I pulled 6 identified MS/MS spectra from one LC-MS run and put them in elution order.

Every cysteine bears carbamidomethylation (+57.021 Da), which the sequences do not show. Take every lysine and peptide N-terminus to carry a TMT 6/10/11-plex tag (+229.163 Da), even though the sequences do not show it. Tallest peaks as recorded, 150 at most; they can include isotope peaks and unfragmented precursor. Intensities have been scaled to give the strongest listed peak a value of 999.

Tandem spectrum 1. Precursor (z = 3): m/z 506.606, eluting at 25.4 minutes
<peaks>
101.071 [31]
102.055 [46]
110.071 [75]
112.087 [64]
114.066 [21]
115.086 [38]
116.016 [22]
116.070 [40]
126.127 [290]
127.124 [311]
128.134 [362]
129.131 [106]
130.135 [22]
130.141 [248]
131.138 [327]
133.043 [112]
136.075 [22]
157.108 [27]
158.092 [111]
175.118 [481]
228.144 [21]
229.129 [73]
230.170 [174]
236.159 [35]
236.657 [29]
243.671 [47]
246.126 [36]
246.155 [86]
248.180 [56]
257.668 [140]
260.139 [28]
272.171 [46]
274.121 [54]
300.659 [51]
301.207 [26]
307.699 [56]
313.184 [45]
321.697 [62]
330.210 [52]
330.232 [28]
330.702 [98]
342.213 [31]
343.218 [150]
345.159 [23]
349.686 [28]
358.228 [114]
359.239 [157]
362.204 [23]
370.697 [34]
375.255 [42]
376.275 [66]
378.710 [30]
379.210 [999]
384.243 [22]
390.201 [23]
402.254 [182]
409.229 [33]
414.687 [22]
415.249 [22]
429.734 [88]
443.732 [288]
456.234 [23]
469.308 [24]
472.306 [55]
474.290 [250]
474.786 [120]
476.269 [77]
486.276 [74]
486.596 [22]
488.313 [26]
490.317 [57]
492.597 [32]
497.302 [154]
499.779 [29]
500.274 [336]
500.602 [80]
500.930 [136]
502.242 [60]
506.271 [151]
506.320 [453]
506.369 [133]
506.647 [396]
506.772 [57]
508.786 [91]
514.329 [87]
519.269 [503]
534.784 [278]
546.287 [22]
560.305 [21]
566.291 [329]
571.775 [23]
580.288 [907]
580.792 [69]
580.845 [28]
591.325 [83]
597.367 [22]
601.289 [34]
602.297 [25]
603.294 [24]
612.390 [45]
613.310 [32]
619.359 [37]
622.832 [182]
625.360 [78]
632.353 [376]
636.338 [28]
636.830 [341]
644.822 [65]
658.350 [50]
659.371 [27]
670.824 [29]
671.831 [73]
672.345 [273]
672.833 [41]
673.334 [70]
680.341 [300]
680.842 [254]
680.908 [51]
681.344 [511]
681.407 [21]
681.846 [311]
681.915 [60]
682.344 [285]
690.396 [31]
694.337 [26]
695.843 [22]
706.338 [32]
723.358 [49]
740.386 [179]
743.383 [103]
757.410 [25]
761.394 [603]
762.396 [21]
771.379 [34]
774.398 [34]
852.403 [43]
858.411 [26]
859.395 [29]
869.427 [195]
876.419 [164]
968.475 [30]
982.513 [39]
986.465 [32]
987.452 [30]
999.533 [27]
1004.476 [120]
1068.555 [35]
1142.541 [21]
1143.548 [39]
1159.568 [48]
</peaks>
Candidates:
1. QRQDELCLAR - 0.99
Explained intensity: 58%; Cleavages seen: 9 of 9; Neutral mass: 1516.796 Da
What each peak is:
101.07 → immonium Q
102.06 → immonium E
112.09 → immonium R-NH3
126.13 → reporter
127.12 → reporter
128.13 → reporter
129.13 → reporter
130.14 → reporter
130.14 → reporter
131.14 → reporter
133.04 → immonium C(cam)
157.11 → y1-H2O
158.09 → y1-NH3
175.12 → y1
228.14 → y2-H2O
229.13 → y2-NH3
230.17 → whole tag
246.13 → int. LC-CO
246.16 → y2
257.67 → b2++
260.14 → y4++
274.12 → int. LC
313.18 → b3-NH3++
321.70 → b3++
330.23 → a1
342.21 → y3-NH3
345.16 → int. CLA
358.23 → b1
359.24 → y3
370.70 → b4-NH3++
379.21 → b4++
443.73 → b5++
497.30 → b2-NH3
500.27 → b6++
500.93 → prec-NH3+++
502.24 → y4-NH3
514.33 → b2
519.27 → y4
571.78 → b7-NH3++
580.29 → b7++
580.79 → b7++ iso1
625.36 → b3-NH3
632.35 → y5
636.83 → b8++
672.35 → b9++
740.39 → b4-NH3
743.38 → y6-H2O
757.41 → b4
761.39 → y6
762.40 → y6 iso1
858.41 → y7-H2O
859.40 → y7-NH3
869.43 → b5-NH3
876.42 → y7
982.51 → b6-NH3
986.47 → y8-H2O
987.45 → y8-NH3
999.53 → b6
1004.48 → y8
1142.54 → b7-NH3
1143.55 → y9-NH3
1159.57 → b7

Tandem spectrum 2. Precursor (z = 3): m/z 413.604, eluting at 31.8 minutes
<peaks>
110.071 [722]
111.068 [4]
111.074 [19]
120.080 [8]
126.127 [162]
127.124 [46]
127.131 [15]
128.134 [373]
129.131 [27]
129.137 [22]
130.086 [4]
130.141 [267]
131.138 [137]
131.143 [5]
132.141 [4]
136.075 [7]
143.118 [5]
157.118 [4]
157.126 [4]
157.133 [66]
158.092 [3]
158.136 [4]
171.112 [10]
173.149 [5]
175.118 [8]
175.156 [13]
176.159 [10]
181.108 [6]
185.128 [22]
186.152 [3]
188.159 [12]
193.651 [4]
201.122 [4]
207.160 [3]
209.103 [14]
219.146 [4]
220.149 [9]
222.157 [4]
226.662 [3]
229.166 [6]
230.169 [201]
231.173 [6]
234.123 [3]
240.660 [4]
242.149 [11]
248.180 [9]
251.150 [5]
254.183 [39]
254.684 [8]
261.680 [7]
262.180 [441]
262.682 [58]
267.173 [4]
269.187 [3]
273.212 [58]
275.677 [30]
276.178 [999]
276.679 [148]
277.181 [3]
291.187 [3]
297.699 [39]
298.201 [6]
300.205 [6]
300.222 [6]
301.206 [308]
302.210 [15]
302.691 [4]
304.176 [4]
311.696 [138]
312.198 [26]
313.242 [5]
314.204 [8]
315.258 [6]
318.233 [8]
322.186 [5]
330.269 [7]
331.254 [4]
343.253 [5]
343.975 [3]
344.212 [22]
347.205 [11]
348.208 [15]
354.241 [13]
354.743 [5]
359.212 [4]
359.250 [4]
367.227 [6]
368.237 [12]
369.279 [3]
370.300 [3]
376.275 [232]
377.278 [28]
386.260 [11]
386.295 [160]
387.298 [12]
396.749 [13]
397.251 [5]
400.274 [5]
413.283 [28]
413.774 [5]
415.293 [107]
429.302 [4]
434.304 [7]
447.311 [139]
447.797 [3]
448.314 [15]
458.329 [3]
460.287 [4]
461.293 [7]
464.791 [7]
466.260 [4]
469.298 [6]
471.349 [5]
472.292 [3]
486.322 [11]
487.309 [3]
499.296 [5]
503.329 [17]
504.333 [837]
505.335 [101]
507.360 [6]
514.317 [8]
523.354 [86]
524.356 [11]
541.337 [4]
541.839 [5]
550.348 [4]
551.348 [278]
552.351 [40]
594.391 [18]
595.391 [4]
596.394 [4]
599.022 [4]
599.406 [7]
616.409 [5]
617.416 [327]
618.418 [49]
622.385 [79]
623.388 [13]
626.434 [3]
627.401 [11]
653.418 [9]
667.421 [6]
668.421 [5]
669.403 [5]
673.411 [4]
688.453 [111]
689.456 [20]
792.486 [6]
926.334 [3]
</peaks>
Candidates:
1. ALHALGAK - 0.99
Explained intensity: 84%; Cleavages seen: 6 of 7; Neutral mass: 1237.790 Da
What each peak is:
110.07 → immonium H
111.07 → immonium H iso1
126.13 → reporter
127.12 → reporter
127.13 → reporter
128.13 → reporter
129.13 → reporter
129.14 → reporter
130.14 → reporter
131.14 → reporter
131.14 → reporter
132.14 → reporter iso1
143.12 → int. LG-CO
157.13 → int. AL-CO
158.14 → int. AL-CO iso1
171.11 → int. LG
181.11 → int. HA-CO
185.13 → int. AL
209.10 → int. HA
230.17 → whole tag
231.17 → whole tag iso1
242.15 → int. ALG
251.15 → int. LH
267.17 → b3-H2O++
273.21 → a1
276.18 → b3++
276.68 → b3++ iso1
277.18 → b3++ iso2
301.21 → b1
302.21 → b1 iso1
302.69 → b4-H2O++
311.70 → b4++
312.20 → b4++ iso1
322.19 → int. LHA
359.25 → y1-NH3
368.24 → b5++
376.28 → y1
377.28 → y1 iso1
386.30 → a2
387.30 → a2 iso1
396.75 → b6++
397.25 → b6++ iso1
429.30 → y2-H2O
447.31 → y2
448.31 → y2 iso1
461.29 → y7-NH3++
486.32 → y3-H2O
487.31 → y3-NH3
504.33 → y3
505.34 → y3 iso1
523.35 → a3
524.36 → a3 iso1
551.35 → b3
552.35 → b3 iso1
594.39 → a4
595.39 → a4 iso1
599.41 → y4-H2O
617.42 → y4
618.42 → y4 iso1
622.39 → b4
623.39 → b4 iso1
688.45 → y5
689.46 → y5 iso1
792.49 → b6

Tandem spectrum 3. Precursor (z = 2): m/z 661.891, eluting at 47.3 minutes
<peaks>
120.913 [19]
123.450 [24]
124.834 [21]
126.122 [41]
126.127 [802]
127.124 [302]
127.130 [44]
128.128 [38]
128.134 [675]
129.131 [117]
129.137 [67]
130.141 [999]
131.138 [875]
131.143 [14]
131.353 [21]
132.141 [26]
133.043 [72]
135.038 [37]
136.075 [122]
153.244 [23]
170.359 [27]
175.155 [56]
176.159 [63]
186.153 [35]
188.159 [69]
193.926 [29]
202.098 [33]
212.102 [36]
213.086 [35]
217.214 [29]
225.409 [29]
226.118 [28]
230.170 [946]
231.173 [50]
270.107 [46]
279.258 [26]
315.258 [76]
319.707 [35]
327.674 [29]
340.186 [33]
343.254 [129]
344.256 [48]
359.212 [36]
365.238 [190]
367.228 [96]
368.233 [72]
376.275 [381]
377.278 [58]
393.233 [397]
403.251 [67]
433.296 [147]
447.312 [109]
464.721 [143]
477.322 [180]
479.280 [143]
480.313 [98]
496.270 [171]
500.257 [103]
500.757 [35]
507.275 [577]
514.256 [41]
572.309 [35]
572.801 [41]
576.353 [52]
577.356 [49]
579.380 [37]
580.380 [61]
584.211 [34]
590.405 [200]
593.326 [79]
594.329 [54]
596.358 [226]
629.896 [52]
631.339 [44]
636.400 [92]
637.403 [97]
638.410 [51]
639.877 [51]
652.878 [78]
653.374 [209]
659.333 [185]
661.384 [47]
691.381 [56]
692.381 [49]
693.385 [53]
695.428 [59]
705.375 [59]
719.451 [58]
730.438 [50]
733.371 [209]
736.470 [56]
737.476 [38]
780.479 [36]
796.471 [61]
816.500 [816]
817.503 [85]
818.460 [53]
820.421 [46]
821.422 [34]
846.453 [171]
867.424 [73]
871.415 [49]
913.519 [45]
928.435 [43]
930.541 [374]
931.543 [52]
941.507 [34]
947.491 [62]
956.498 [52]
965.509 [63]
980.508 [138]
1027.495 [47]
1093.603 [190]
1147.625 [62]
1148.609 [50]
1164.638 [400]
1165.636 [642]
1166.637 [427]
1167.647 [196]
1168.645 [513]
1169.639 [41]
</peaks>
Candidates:
1. YNPELTK - 0.99
Explained intensity: 57%; Cleavages seen: 6 of 6; Neutral mass: 1321.767 Da
What each peak is:
126.12 → reporter
126.13 → reporter
127.12 → reporter
127.13 → reporter
128.13 → reporter
128.13 → reporter
129.13 → reporter
129.14 → reporter
130.14 → reporter
131.14 → reporter
131.14 → reporter
132.14 → reporter iso1
136.08 → immonium Y
230.17 → whole tag
231.17 → whole tag iso1
340.19 → int. PEL
365.24 → a1
376.28 → y1
377.28 → y1 iso1
393.23 → b1
477.32 → y2
479.28 → a2
507.28 → b2
590.41 → y3
652.88 → prec-H2O++
653.37 → prec-NH3++
705.38 → a4
719.45 → y4
733.37 → b4
816.50 → y5
817.50 → y5 iso1
818.46 → a5
846.45 → b5
913.52 → y6-NH3
930.54 → y6
931.54 → y6 iso1

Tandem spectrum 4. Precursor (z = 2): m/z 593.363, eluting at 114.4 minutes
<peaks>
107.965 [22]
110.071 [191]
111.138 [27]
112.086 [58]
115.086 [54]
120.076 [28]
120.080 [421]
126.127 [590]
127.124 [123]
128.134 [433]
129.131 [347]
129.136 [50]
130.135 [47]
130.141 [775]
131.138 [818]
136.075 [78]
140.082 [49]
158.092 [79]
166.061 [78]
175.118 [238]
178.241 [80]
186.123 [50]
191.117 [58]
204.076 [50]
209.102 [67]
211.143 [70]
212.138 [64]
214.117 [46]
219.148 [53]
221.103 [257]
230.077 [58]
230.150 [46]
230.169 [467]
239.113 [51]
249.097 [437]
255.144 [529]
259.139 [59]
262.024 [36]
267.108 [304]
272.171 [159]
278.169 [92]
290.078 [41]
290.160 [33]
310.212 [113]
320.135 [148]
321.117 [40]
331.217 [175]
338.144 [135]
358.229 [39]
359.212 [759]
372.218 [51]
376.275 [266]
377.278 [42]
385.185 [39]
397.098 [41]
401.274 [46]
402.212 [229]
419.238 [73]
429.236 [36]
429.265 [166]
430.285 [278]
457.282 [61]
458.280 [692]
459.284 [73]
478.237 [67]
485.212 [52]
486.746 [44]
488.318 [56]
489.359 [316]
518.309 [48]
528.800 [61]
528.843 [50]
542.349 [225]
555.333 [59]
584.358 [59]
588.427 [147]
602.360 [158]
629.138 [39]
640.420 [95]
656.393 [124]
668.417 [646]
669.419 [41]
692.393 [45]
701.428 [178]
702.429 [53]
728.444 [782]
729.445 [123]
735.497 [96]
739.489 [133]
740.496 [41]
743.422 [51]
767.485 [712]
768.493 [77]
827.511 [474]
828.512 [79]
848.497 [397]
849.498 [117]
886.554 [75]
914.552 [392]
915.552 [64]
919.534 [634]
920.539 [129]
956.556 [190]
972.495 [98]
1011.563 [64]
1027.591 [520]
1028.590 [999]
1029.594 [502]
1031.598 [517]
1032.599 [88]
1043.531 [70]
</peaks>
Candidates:
1. EVPLVFPR - 0.99
Explained intensity: 55%; Cleavages seen: 7 of 7; Neutral mass: 1184.711 Da
What each peak is:
112.09 → immonium R-NH3
120.08 → immonium F
126.13 → reporter
127.12 → reporter
128.13 → reporter
129.13 → reporter
129.14 → reporter
130.14 → reporter
130.14 → reporter
131.14 → reporter
158.09 → y1-NH3
175.12 → y1
211.14 → int. PL
230.17 → whole tag
255.14 → y2-NH3
272.17 → y2
310.21 → int. VPL
331.22 → a1
359.21 → b1
402.21 → y3-NH3
419.24 → y3
430.29 → a2
457.28 → int. PLVF
458.28 → b2
459.28 → b2 iso1
518.31 → y4
555.33 → b3
584.36 → prec-H2O++
640.42 → a4
668.42 → b4
669.42 → b4 iso1
728.44 → y6
729.45 → y6 iso1
739.49 → a5
740.50 → a5 iso1
767.49 → b5
768.49 → b5 iso1
827.51 → y7
828.51 → y7 iso1
886.55 → a6
914.55 → b6
915.55 → b6 iso1
Looks chimeric with: AGALNSNDAFVLK (3+), giving b2 358.23, y1 376.28, b3 429.27, y2 489.36, b4 542.35, y3 588.43, b5 656.39, y4 735.50, b6 743.42, b8 972.50, b9 1043.53

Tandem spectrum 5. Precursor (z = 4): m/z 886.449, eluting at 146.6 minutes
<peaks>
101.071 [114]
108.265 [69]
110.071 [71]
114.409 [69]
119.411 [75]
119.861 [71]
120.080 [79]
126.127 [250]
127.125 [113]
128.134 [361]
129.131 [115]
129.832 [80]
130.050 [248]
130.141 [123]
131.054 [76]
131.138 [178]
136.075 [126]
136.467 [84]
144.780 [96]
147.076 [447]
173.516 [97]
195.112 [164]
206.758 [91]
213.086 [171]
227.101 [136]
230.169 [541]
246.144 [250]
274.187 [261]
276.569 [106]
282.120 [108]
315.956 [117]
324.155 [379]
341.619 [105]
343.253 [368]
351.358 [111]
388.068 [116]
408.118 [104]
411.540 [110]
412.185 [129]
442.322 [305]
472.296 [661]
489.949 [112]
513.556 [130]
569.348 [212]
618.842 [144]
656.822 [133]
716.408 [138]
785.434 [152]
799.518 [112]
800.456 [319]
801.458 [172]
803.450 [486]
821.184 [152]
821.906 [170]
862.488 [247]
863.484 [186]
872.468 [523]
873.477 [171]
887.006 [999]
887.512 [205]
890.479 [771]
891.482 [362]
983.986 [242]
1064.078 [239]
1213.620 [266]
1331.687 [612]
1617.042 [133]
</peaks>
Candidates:
1. IEPFSSPPELPDVMKPQDSGSSANEQAVQ - 0.90
Explained intensity: 51%; Cleavages seen: 9 of 28; Neutral mass: 3541.767 Da
What each peak is:
101.07 → immonium Q
120.08 → immonium F
126.13 → reporter
127.13 → reporter
128.13 → reporter
129.13 → reporter
130.14 → reporter
131.14 → reporter
147.08 → y1
230.17 → whole tag
246.14 → y2
324.16 → int. PPE
343.25 → b1
472.30 → b2
569.35 → b3
716.41 → b4
785.43 → b5-H2O
803.45 → b5
862.49 → a6
863.48 → a6 iso1
872.47 → b6-H2O
873.48 → b6-H2O iso1
890.48 → b6
891.48 → b6 iso1
1213.62 → b9

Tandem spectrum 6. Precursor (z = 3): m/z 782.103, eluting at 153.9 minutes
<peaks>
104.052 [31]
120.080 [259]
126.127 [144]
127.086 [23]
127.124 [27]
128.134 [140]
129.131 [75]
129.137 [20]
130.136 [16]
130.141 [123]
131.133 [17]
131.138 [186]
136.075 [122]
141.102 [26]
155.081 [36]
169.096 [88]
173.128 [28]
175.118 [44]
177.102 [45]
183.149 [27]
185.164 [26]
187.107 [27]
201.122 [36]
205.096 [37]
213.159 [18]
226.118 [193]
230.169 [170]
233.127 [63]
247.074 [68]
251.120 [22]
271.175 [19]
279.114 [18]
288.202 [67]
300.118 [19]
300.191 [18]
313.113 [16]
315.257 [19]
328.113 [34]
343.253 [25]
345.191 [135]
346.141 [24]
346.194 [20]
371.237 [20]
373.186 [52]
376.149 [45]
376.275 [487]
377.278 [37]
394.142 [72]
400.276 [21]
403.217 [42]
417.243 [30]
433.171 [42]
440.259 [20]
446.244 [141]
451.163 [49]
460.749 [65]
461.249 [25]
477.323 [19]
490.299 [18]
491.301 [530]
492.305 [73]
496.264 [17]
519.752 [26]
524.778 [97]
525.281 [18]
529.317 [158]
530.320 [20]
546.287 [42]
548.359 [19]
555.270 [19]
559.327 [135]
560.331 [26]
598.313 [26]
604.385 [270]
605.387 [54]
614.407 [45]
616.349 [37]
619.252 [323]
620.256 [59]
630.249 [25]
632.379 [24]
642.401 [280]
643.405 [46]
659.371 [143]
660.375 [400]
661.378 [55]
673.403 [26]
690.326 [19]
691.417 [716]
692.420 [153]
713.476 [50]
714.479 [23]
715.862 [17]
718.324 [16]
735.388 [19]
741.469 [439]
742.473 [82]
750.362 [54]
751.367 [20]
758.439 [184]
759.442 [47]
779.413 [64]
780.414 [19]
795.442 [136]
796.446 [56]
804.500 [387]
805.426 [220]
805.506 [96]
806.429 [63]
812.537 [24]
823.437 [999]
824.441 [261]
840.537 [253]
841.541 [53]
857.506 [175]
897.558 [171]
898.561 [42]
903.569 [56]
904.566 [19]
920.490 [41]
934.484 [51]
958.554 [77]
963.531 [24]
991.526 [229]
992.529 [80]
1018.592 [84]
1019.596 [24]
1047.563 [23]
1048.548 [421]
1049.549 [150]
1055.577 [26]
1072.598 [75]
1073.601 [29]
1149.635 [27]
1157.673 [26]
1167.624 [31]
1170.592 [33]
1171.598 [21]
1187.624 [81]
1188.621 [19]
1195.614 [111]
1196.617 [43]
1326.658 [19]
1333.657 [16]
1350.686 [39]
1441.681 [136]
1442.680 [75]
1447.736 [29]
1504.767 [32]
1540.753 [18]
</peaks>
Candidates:
1. LGELVVGPYDNTVVLEELR - 0.99
Explained intensity: 30%; Cleavages seen: 18 of 18; Neutral mass: 2343.287 Da
What each peak is:
126.13 → reporter
127.12 → reporter
128.13 → reporter
129.13 → reporter
129.14 → reporter
130.14 → reporter
130.14 → reporter
131.13 → reporter
131.14 → reporter
136.08 → immonium Y
175.12 → y1
230.17 → whole tag
271.18 → y2-NH3
288.20 → y2
300.19 → int. TVV
315.26 → a1
343.25 → b1
376.15 → int. PYD
400.28 → b2
417.24 → y3
433.17 → int. GPYD
529.32 → b3
530.32 → b3 iso1
546.29 → y4
614.41 → a4
642.40 → b4
643.41 → b4 iso1
659.37 → y5
713.48 → a5
714.48 → a5 iso1
715.86 → y12-NH3++
741.47 → b5
742.47 → b5 iso1
758.44 → y6
759.44 → y6 iso1
812.54 → a6
840.54 → b6
841.54 → b6 iso1
857.51 → y7
897.56 → b7
898.56 → b7 iso1
958.55 → y8
1055.58 → y9-NH3
1072.60 → y9
1073.60 → y9 iso1
1157.67 → b9
1170.59 → y10-NH3
1171.60 → y10-NH3 iso1
1187.62 → y10
1188.62 → y10 iso1
1333.66 → y11-NH3
1350.69 → y11
1447.74 → y12
1504.77 → y13
Looks chimeric with: TDITYPAGFMDVISIDK (3+), giving y1 376.28, b2 446.24, y2 491.30, b3 559.33, y3 604.39, b4 660.38, y4 691.42, y5 804.50, b5 823.44, y6 903.57, b6 920.49, b7 991.53, y7 1018.59, b8 1048.55, y8 1149.64, b9 1195.61, b10 1326.66, b11 1441.68, b12 1540.75

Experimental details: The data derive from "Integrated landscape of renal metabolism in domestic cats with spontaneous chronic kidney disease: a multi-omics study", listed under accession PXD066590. Taxonomy: Felis catus. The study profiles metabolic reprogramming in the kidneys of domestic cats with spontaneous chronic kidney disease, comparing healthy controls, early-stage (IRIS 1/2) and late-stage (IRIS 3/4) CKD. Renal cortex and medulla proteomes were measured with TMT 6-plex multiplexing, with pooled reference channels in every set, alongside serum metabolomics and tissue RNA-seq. The sample: material: kidney cortex. Proteins were cut into peptides with trypsin. Measured on Orbitrap Fusion Lumos.